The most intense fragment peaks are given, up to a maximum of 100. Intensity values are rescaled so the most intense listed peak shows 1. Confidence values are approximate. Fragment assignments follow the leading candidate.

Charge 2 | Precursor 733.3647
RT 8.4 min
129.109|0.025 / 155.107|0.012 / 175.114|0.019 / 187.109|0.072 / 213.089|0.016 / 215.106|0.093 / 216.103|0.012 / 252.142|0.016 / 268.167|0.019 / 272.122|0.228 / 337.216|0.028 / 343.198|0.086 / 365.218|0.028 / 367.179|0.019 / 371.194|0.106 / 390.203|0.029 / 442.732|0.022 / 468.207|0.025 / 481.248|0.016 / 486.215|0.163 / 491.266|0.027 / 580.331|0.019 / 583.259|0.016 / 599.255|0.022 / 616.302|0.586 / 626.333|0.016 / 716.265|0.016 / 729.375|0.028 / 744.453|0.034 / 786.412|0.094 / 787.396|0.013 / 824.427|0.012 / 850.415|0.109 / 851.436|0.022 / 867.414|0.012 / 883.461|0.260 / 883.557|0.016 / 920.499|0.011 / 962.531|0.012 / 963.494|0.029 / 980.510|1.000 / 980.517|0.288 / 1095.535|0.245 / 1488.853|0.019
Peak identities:
390.203	y(3) +QSR
616.302	y(5) +PE
729.375	y(6) +I
786.412	y(7) +G
883.461	y(8) +P
980.517	y(9) +P
1095.535	y(10) +D
215.106	b(2) +DV
272.122	b(3) +G
371.194	b(4) +V
486.215	b(5) +D
583.259	b(6) +P
850.415	b(9) +PGI
963.494	y(9)-NH3
468.207	b(5)-H2O
187.109	a(2)
343.198	a(4)
365.218	internal-PPGI
Rank 1: DVGVDPPGIPEQSR (prob. 99%)
Modified residues: none; Formula: C62H100N18O23; Mass error: -4.1 ppm; Bond coverage: 9 of 13; Neutral mass: 1464.715 Da

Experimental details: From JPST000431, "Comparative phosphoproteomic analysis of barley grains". Sample conditions: organism: Hordeum vulgare; material: seed embryo; extract: phosphopeptide enrichment (HAMMOC). Digested with trypsin. MS instrument: TripleTOF 5600.